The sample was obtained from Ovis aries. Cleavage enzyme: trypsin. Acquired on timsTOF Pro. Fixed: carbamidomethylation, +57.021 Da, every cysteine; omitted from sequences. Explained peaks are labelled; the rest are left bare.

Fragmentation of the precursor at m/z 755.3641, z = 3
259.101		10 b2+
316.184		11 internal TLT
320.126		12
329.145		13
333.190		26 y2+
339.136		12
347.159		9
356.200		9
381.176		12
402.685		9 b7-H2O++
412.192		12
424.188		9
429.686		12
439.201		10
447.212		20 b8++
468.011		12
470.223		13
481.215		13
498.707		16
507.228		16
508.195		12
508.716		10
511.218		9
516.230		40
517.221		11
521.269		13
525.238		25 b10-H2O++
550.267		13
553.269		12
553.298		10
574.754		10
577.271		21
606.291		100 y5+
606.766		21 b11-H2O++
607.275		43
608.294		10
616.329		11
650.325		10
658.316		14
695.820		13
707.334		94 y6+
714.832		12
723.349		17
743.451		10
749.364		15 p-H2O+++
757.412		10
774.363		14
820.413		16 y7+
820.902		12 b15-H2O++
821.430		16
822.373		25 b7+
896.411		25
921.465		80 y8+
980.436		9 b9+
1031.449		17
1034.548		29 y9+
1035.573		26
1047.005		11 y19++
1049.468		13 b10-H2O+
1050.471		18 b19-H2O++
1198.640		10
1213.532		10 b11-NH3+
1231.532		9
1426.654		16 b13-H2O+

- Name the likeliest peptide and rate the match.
  [Carbamyl]-QSNSKYAASSYLTLTGSEWK (0.90)